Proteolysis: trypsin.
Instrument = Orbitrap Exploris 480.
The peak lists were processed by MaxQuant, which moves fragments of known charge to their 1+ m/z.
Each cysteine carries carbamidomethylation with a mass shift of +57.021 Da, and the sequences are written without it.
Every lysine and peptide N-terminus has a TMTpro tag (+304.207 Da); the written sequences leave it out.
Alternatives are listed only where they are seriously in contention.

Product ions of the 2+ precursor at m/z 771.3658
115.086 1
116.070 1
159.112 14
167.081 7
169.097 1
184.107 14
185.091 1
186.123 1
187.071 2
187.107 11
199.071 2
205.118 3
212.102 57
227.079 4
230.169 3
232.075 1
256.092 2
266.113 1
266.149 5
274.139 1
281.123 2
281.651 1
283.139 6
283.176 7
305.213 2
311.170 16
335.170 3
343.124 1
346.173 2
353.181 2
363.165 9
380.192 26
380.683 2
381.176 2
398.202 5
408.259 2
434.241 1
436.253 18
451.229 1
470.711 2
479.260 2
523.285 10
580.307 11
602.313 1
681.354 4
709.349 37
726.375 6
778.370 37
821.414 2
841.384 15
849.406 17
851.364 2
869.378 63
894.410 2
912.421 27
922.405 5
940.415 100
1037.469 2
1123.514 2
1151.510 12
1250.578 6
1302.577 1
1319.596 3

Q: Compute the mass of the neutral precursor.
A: 1540.717 Da, found by subtracting 1.00728 from the m/z and multiplying the difference by 2.

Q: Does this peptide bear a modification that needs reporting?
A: No, nothing to report.

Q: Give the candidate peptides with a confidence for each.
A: MSGECAPNVSVS
Conf.: 99%

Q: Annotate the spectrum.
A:
| m/z | ion |
|---|---|
| 205.118 | y(2)+ |
| 602.313 | y(6)+ |
| 436.253 | b(1)+ |
| 523.285 | b(2)+ |
| 580.307 | b(3)+ |
| 709.349 | b(4)+ |
| 869.378 | b(5)+ |
| 940.415 | b(6)+ |
| 1037.469 | b(7)+ |
| 1151.510 | b(8)+ |
| 1250.578 | b(9)+ |
| 187.107 | y(2)-H2O+ |
| 274.139 | y(3)-H2O+ |
| 851.364 | b(5)-H2O+ |
| 922.405 | b(6)-H2O+ |
| 1319.596 | b(10)-H2O+ |
| 408.259 | a(1)+ |
| 681.354 | a(4)+ |
| 841.384 | a(5)+ |
| 912.421 | a(6)+ |
| 1123.514 | a(8)+ |
| 169.097 | int(AP) |
| 184.107 | int(PN-CO) |
| 187.071 | int(GE) |
| 212.102 | int(PN) |
| 232.075 | int(CA) |
| 283.139 | int(APN) |
| 311.170 | int(PNV) |
| 398.202 | int(PNVS) |
| 305.213 | intact tag |